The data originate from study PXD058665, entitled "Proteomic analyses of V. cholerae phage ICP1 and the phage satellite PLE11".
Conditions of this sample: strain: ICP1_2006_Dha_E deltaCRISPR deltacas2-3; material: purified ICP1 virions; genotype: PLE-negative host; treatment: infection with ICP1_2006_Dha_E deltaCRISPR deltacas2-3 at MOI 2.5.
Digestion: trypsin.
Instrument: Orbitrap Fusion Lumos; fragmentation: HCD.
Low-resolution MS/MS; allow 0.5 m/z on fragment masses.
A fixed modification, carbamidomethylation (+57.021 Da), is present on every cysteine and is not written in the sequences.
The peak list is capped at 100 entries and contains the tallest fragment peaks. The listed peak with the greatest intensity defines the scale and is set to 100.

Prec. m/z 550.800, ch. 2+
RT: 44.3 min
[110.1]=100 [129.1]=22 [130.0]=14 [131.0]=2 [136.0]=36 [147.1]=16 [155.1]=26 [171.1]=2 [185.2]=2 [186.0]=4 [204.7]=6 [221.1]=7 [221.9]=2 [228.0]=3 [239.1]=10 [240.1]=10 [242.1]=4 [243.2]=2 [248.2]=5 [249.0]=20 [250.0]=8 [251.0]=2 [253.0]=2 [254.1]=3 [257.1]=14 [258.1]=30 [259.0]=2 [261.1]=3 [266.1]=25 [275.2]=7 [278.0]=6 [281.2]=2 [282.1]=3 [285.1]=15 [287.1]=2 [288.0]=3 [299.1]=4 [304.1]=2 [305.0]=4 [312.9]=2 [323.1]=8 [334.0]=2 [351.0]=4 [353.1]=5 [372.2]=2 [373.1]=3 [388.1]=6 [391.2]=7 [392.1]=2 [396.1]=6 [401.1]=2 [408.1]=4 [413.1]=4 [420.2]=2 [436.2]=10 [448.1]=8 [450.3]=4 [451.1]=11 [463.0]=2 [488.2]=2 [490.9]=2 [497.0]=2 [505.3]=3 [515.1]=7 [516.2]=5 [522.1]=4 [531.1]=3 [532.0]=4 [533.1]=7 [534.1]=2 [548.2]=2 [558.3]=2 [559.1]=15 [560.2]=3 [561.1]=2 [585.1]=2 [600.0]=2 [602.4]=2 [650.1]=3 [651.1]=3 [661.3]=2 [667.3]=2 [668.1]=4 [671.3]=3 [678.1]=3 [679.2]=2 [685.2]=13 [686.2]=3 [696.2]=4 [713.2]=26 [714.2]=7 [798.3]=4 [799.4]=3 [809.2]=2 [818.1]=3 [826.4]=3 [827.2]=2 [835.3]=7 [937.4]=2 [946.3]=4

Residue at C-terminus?
K (lysine).

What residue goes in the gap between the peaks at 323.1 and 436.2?
The gap equals 113.1 and corresponds to leucine or isoleucine (L/I), which has a residue mass of 113.1.

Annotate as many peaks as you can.
147.1 is y1, 275.2 is y2, 388.1 is y3, 266.1 is b2, 323.1 is b3, 436.2 is b4, 713.2 is b6, 826.4 is b7, 129.1 is y1-H2O, 257.1 is y2-H2O, 258.1 is y2-NH3, 248.2 is b2-H2O, 249.0 is b2-NH3, 305.0 is b3-H2O, 696.2 is b6-NH3, 136.0 is immonium Y, 714.2 is b6 isotope, 827.2 is b7 isotope

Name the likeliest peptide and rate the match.
HQGINYLQK 0.99

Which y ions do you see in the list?
y1, y2 and y3.

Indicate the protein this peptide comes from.
Uncharacterized protein ORF70 (ORF70, F1D192, Vibrio phage), residues 23 to 31.

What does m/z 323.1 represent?
m/z 323.1 represents b3, namely the first 3 residues (HQG), charge 1+.